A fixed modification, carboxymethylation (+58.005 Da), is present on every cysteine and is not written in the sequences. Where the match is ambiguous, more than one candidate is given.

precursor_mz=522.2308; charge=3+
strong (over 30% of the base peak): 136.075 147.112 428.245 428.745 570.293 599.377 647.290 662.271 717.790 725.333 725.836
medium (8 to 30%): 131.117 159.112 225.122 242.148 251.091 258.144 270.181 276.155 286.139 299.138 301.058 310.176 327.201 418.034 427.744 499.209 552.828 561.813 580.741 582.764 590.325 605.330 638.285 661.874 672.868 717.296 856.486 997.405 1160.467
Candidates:
1. IQYYCHEPYYK (high, 99%)
Modifications: only the fixed ones | Elemental formula: C74H97N15O21S | Mass error: +0.1 ppm | Matched intensity: 35% | Bond coverage: 6 of 10 | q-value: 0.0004 | Protein: Complement C1r subcomponent (C1R, P00736) | Location: 402-412 | Species: Homo sapiens | Neutral mass: 1563.671 Da | Order taken from the database: I1-Q2, C5-E7, P8-Y9
Fragment assignments: 147.112 (y(1)) | 310.176 (y(2)) | 570.293 (y(4)) | 997.405 (y(7)) | 499.209 (y(7)++) | 1160.467 (y(8)) | 580.741 (y(8)++) | 662.271 (y(9)++) | 242.148 (b(2)) | 717.296 (y(10)-H2O++) | 717.790 (y(10)-NH3++) | 225.122 (b(2)-NH3) | 136.075 (imm Y)

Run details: The material is from Homo sapiens. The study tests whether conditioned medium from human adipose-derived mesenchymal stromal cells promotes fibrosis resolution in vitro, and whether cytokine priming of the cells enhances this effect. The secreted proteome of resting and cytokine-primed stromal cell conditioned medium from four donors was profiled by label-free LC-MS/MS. Sample conditions: strain: adipose-derived mesenchymal stromal cells; material: conditioned medium; treatment: none (resting); extract: proteins retained on 3 kDa filter. Protease: trypsin. Data acquired on Orbitrap Fusion.